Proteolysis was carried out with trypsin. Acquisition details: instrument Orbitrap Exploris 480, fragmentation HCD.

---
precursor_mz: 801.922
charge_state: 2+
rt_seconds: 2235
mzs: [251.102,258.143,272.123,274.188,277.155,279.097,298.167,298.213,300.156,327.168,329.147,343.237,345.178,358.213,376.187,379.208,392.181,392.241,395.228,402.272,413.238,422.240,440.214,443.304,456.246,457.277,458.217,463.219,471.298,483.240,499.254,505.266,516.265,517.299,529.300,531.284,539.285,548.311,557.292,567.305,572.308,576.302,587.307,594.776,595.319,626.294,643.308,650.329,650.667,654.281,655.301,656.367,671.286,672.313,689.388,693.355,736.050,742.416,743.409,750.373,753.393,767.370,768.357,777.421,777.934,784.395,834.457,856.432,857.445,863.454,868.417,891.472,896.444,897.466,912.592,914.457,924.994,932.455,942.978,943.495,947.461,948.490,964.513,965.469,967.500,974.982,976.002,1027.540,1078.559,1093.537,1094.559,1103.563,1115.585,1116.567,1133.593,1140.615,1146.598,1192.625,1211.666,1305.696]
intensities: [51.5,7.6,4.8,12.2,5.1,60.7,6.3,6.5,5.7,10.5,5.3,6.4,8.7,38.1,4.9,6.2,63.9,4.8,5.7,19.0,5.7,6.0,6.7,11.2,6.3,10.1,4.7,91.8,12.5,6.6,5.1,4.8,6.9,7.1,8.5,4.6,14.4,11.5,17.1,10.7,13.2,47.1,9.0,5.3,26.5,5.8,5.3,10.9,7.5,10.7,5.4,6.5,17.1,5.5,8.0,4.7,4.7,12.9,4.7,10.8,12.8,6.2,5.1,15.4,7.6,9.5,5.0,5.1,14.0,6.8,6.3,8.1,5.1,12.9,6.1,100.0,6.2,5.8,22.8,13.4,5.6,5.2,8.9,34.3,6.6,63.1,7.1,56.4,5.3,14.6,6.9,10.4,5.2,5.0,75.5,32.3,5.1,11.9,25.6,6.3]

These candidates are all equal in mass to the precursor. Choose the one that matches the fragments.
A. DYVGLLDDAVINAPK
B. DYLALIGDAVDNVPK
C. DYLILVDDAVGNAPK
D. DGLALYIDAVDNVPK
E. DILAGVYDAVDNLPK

Answer: B
How many b and y ions match? 1 for A, 14 for B, 6 for C, 8 for D and 4 for E.

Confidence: very strong, 99%
Ions assigned:
m/z 251.102: a2
m/z 277.155: internal YL
m/z 279.097: b2
m/z 298.213: internal LAL
m/z 329.147: internal VDN
m/z 343.237: y3
m/z 392.181: b3
m/z 457.277: y4
m/z 463.219: b4
m/z 505.266: y10-H2O++
m/z 548.311: a5
m/z 572.308: y5
m/z 576.302: b5
m/z 689.388: b6
m/z 742.416: y7
m/z 857.445: y8
m/z 896.444: y9-H2O
m/z 914.457: y9
m/z 1027.540: y10
m/z 1140.615: y11
m/z 1211.666: y12
Apparently also in the isolation window: SLGSLPGVNEM[+15.9949]LVETLYAHGFR, 3+, precursor 802.74. Ions: b3 258.143, b4 345.178, y3 379.208, y4 516.265, y5 587.307, y6 750.373, y7 863.454, y9 1093.537, y11 1305.696